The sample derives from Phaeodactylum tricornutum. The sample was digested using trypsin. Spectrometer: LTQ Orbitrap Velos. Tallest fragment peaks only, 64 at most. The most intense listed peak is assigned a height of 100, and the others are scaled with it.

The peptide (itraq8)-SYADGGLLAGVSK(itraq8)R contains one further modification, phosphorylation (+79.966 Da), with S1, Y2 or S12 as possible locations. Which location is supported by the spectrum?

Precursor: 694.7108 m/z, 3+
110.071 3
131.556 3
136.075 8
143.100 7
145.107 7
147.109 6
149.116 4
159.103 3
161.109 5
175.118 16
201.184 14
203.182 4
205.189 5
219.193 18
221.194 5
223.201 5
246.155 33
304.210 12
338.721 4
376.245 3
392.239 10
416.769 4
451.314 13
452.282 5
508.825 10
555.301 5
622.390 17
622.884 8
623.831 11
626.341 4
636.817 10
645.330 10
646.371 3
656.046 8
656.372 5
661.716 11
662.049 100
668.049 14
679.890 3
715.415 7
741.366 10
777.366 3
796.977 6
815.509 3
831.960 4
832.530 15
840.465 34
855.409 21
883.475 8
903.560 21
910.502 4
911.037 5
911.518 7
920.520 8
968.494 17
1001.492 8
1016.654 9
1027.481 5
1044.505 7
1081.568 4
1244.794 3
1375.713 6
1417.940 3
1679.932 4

Localized to S12: (itraq8)-SYADGGLLAGVS(ph)K(itraq8)R. For b4 at 741.366, b6 at 855.409 and b7 at 968.494, S12 gives a match and placement on Y2 gives none. b4 at 741.366, b6 at 855.409 and b7 at 968.494: consistent with S12, not with S1.

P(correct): 99%
Identified fragments: 136.075 Imm-Y, 175.118 y1, 304.210 y2++, 338.721 y3-H3PO4++, 392.239 b1, 416.769 y5-H3PO4++, 452.282 y6-H3PO4++, 508.825 y7-H3PO4++, 555.301 b2, 622.390 y10-H3PO4++, 626.341 b3, 662.049 precursor-H3PO4+++, 679.890 y11-H3PO4++, 715.415 y12-H3PO4++, 741.366 b4, 832.530 y5-H3PO4, 855.409 b6, 903.560 y6-H3PO4, 968.494 b7, 1016.654 y7-H3PO4, 1081.568 b8